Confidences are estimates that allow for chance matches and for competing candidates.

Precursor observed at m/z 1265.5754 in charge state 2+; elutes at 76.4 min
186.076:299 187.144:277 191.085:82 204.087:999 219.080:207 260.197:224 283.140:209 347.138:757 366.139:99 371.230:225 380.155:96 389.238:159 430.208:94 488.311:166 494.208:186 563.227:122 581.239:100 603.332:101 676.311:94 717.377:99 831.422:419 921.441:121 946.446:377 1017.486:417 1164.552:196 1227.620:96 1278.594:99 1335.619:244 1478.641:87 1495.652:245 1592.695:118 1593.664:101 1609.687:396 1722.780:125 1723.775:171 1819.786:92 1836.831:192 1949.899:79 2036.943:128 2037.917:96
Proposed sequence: M[Oxidation]AQFSLNLNC[Carbamidomethyl]GNFADNNDVELK - confident, 99%
Modifications: oxidation on M1 and carbamidomethylation on C10
Molecular formula: C106H164N30O38S2
Monoisotopic mass: 2529.1264 Da
Precursor error: +3.9 ppm
Share of listed intensity explained: 73%
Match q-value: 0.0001
Source protein: Reelin (DPMN_004902, A0A9D4RW06)
Location: 687-708
Species: Dreissena polymorpha
Identified fragments: 191.085 (a2) | 219.080 (b2) | 260.197 (y2) | 283.140 (b3-CH4SO) | 347.138 (b3) | 371.230 (y3-H2O) | 389.238 (y3) | 430.208 (b4-CH4SO) | 488.311 (y4) | 494.208 (b4) | 563.227 (b5-H2O) | 581.239 (b5) | 603.332 (y5) | 676.311 (b6-H2O) | 717.377 (y6) | 831.422 (y7) | 921.441 (b8) | 946.446 (y8) | 1017.486 (y9) | 1164.552 (y10) | 1278.594 (y11) | 1335.619 (y12) | 1495.652 (y13) | 1609.687 (y14) | 1722.780 (y15) | 1723.775 (y15 M+1) | 1819.786 (y16-NH3) | 1836.831 (y16) | 1949.899 (y17) | 2036.943 (y18)

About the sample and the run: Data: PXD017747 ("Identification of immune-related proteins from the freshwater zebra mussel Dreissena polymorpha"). The sample comes from Dreissena polymorpha. Digested with trypsin. The instrument used was Q Exactive HF.